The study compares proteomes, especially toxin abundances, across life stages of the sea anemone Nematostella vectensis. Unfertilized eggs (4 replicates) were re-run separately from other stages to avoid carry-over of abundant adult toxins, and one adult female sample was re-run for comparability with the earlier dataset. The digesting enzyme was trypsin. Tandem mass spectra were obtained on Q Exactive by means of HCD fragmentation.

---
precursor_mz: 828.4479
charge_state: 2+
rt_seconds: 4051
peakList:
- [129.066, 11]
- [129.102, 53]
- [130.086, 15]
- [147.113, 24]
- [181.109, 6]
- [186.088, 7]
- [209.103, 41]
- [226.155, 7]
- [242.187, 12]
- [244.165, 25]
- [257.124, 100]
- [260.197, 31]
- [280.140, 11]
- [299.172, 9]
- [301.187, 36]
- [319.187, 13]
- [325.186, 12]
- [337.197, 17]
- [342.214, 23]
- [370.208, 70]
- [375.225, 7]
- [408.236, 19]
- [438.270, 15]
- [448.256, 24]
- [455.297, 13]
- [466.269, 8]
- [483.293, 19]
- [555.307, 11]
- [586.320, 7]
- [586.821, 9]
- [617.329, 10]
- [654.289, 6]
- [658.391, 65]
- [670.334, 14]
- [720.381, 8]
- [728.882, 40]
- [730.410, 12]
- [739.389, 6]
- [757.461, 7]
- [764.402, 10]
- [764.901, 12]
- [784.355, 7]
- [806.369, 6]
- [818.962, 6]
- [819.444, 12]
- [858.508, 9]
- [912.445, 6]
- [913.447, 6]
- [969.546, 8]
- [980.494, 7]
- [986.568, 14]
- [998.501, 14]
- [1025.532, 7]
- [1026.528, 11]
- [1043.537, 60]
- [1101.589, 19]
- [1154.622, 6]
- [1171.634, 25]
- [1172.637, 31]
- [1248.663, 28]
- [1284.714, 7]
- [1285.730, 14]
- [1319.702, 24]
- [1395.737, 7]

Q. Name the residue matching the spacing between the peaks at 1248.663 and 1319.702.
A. Observed difference: 71.039. Matching residue: alanine (A). Residue mass: 71.037.

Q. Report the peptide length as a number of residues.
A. It contains 15 residues.

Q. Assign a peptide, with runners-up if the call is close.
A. KAHAFDQTVPLFGPK
Estimated confidence: high

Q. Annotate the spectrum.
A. y1-18 at 129.102, y1-17 at 130.086, y1 at 147.113, y2-18 at 226.155, y2 at 244.165, int(AHA) at 280.140, y3 at 301.187, b3-18 at 319.187, b3 at 337.197, b4 at 408.236, y4 at 448.256, b5 at 555.307, y6 at 658.391, b6 at 670.334, y13^2+ at 728.882, y7 at 757.461, y14^2+ at 764.402, y14^2+ 13C at 764.901, p-18^2+ at 819.444, y8 at 858.508, y9-17 at 969.546, b9-18 at 980.494, y9 at 986.568, b9 at 998.501, y10 at 1101.589, y11 at 1248.663, y12 at 1319.702
Probable second peptide in the scan: AGQLIKPTDINQDLK (2+, m/z 827.46): b2 at 129.066, b3 at 257.124, y2 at 260.197, b4 at 370.208, y3 at 375.225, b5 at 483.293, y5 at 617.329, y6 at 730.410, y9 at 1043.537, y10 at 1171.634, y11 at 1284.714